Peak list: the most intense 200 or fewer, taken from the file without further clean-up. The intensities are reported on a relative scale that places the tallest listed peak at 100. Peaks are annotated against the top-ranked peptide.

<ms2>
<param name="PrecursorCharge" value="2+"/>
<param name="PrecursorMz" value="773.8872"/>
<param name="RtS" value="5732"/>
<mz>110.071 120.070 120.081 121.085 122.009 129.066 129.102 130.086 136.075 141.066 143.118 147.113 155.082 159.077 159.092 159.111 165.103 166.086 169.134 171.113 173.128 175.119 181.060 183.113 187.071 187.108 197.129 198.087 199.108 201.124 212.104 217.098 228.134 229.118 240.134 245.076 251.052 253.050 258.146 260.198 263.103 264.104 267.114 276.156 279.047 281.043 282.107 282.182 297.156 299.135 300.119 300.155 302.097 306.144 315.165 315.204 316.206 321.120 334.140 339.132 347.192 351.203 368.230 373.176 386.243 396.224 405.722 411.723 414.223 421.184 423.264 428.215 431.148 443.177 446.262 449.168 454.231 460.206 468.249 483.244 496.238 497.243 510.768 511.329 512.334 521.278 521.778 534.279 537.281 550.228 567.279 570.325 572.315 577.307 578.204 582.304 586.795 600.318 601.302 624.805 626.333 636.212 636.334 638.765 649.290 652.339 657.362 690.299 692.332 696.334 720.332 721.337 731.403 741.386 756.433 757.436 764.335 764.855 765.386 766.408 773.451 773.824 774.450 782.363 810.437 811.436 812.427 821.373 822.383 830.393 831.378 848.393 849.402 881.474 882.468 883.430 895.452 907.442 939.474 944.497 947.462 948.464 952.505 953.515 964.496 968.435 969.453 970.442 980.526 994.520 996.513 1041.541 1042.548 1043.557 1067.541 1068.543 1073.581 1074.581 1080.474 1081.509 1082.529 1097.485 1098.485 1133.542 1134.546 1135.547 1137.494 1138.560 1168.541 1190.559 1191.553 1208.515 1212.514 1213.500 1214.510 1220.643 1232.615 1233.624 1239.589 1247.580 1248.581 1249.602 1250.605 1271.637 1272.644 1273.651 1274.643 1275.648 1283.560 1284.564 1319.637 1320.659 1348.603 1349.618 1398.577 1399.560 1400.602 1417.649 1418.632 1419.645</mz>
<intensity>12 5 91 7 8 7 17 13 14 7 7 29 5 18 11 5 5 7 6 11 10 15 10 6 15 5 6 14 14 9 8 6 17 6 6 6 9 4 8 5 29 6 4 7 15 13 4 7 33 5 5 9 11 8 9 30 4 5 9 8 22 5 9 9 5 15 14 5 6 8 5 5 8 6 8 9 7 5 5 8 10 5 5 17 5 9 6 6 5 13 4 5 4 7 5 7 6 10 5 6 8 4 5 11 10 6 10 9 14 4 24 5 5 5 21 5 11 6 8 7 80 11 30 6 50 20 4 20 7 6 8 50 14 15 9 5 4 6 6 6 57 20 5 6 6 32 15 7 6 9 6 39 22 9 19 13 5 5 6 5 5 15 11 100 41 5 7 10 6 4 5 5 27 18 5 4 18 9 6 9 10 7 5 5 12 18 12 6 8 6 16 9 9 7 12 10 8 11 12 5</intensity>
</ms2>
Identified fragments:
m/z 175.119: y1 +R
m/z 421.184: y3 +MD
m/z 550.228: y4 +E
m/z 649.290: y5 +V
m/z 720.332: y6 +A
m/z 848.393: y7 +Q
m/z 947.462: y8 +V
m/z 1133.542: y9 +W
m/z 567.279: y9++
m/z 1232.615: y10 +V
m/z 1319.637: y11 +S
m/z 129.066: b2 +AG
m/z 228.134: b3 +V
m/z 315.165: b4 +S
m/z 600.318: b6 +VW
m/z 830.393: y7-H2O
m/z 831.378: y7-NH3
m/z 297.156: b4-H2O
m/z 396.224: b5-H2O
m/z 582.304: b6-H2O
m/z 980.526: b10-NH3
m/z 572.315: a6
m/z 765.386: precursor-NH3++
m/z 300.155: internal AVE
m/z 428.215: internal QAVE
m/z 159.092: immonium W
m/z 721.337: y6 M+1
m/z 849.402: y7 M+1
m/z 948.464: y8 M+1
m/z 1134.546: y9 M+1
m/z 1135.547: y9 M+2
m/z 1233.624: y10 M+1
Interpretation: AGVSVWVQAVEMDR
Assignment confidence: confident, 99%
Molecular formula: C67H107N19O21S
Precursor mass error: -0.7 ppm
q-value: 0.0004
Taxon: Rattus norvegicus
Residues whose order the peaks leave open: A1-G2, M12-D13

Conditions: The sample is from Rattus norvegicus. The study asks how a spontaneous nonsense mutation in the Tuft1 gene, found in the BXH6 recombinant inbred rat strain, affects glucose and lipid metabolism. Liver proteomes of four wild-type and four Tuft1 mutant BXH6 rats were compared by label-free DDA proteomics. Sample conditions: strain: BXH6 recombinant inbred; material: liver; genotype: Tuft1 nonsense mutant. Proteins were digested with trypsin. The fragmentation method was HCD, and the measurements were made on Orbitrap Exploris 480.